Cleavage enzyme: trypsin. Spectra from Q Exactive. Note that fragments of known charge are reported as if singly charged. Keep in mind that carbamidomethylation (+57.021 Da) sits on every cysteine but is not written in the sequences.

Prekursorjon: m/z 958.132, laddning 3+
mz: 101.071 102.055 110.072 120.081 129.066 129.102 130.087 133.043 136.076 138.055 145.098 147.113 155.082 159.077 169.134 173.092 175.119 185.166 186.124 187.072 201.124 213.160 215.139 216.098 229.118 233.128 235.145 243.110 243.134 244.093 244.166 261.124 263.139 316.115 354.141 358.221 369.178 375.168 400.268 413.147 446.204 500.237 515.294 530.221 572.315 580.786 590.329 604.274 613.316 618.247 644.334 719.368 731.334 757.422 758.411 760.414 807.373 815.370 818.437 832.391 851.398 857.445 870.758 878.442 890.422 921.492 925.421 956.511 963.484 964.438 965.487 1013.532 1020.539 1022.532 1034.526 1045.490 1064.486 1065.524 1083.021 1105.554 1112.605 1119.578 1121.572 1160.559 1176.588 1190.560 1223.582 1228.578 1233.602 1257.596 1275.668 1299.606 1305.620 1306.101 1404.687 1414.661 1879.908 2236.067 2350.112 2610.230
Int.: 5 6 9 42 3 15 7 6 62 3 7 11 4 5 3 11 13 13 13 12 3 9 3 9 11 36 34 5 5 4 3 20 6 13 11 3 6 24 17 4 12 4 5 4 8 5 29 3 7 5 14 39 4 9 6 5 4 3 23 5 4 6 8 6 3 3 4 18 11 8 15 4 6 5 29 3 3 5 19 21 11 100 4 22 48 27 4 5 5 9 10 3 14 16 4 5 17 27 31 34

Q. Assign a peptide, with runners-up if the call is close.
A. VYPYNAGDLTTCLEVAANYIEDRPK
Posterior probability: 99%

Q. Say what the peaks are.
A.
  102.055 Imm-E
  129.102 y1-H2O
  130.087 y1-NH3
  133.043 Imm-C(cam)
  136.076 Imm-Y
  147.113 y1
  235.145 a2
  244.093 AGD internal
  244.166 y2
  263.139 b2
  375.168 TCL internal
  400.268 y3
  446.204 PYNA internal
  515.294 y4
  618.247 PYNAGD internal
  644.334 y5
  757.422 y6
  1034.526 y8
  1083.021 y19++
  1105.554 y9
  1176.588 y10
  1275.668 y11
  1305.620 y23++
  1306.101 b23-H2O++
  1404.687 y12
  1879.908 y16
  2236.067 y20
  2350.112 y21
  2610.230 y23

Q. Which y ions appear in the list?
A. y1, y2, y3, y4, y5, y6, y8, y9, y10, y11, y12, y16, y19, y20, y21 and y23.

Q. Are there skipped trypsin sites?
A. Count: 0.

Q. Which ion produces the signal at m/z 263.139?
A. Ion b2 is the peak at m/z 263.139: the first 2 residues (VY), charge 1+.

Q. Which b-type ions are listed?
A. b2.